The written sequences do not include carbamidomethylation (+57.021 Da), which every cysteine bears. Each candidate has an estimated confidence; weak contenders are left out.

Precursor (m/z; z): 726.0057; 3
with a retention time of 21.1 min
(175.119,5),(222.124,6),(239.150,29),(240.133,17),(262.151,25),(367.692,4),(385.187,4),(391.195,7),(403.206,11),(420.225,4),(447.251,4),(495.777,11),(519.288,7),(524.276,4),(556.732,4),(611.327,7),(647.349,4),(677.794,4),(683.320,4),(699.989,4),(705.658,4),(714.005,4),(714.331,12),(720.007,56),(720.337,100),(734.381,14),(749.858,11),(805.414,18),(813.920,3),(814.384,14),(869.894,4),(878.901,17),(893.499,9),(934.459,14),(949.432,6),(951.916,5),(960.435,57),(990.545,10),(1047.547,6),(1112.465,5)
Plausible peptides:
* QKYEETQAELEASQKESR + a sodium ion in place of a proton (+21.982 Da) (site open) (0.90)
Source protein: Myosin-4 (Myh4, Q5SX39) | Measured neutral mass: 2174.995 Da
Peak labels: 175.12 -> y1, 239.15 -> b2-H2O, 240.13 -> b2-NH3, 262.15 -> y2, 367.69 -> y6++, 391.20 -> y3, 403.21 -> y7++, 420.23 -> b3, 519.29 -> y4, 524.28 -> y9++, 556.73 -> b9-NH3++, 647.35 -> y5, 677.79 -> b11-NH3++, 683.32 -> y17+++, 720.01 -> precursor-H2O+++, 720.34 -> precursor-NH3+++, 734.38 -> y6, 749.86 -> y13++, 805.41 -> y7, 814.38 -> y14++, 869.89 -> y15-H2O++, 878.90 -> y15++, 934.46 -> y8, 949.43 -> b16-NH3++, 951.92 -> y16-NH3++, 960.44 -> y16++, 1047.55 -> y9, 1112.47 -> b9-NH3

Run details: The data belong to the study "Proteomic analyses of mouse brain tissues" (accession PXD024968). The sample under study is from Mus musculus. Tissue proteins run briefly into an SDS-PAGE gel, single band excised, trypsin digested; label-free shotgun LC-MS/MS on a Q Exactive HF; Mascot search against mouse SwissProt. Proteolysis was carried out with trypsin. Instrument used: Q Exactive HF. Fragmentation used: HCD.